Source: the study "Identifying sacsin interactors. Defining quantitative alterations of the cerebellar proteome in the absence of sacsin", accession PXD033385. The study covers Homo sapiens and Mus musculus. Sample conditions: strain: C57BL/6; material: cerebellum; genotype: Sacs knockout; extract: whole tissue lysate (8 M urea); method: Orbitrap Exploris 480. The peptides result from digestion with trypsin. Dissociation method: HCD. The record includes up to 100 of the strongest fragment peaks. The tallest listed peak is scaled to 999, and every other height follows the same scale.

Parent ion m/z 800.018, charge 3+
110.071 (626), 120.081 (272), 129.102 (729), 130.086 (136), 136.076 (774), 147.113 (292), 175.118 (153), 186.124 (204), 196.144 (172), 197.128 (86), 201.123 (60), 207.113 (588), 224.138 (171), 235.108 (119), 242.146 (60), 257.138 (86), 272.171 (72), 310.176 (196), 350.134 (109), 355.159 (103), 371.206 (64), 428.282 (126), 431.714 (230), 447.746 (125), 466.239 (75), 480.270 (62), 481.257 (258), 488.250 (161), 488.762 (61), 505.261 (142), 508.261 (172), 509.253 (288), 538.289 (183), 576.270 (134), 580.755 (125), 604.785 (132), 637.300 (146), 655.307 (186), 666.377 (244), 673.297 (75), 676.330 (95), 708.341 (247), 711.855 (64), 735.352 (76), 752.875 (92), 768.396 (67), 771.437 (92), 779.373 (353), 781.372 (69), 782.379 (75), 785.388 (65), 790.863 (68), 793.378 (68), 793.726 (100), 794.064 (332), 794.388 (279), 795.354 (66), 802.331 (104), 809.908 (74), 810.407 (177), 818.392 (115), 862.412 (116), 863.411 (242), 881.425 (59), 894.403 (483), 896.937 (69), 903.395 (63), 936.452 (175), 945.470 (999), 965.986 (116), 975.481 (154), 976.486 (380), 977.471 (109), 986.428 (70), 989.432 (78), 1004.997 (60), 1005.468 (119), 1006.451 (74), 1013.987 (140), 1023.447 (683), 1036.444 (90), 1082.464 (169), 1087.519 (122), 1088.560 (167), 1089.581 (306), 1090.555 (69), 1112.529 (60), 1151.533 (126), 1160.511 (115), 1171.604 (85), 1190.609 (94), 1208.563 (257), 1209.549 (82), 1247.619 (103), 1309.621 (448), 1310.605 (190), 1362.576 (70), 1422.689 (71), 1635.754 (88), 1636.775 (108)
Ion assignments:
mz,ion
147.113,y1 +K
310.176,y2 +Y
538.289,y4 +DI
666.377,y5 +K
447.746,y7++ +DI
505.261,y8++ +D
1160.511,y9 +C(+47.98)
580.755,y9++
989.432,y16++
1082.464,y18++ +DA
235.108,b2 +AY
350.134,b3 +D
1036.444,b9
129.102,y1-H2O
130.086,y1-NH3
673.297,y11-NH3++
207.113,a2
110.071,Imm-H
120.081,Imm-F
136.076,Imm-Y
ID: AYDATTHFETTC(+47.98)DDIKDIYK - fairly high
Modified residues: trioxidation on C12
Formula: C103H152N24O40S
Calculated monoisotopic mass: 2397.0318 Da
Intensity explained: 29%
Cleavages seen: 11 of 19
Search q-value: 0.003
Source protein: Rab GDP dissociation inhibitor beta (Gdi2, Q61598)
Position in protein: 403-422
Neutral mass: 2397.032 Da
Residues the ladder does not order: A1-Y2, T5-E9, D14-I15, D17-I18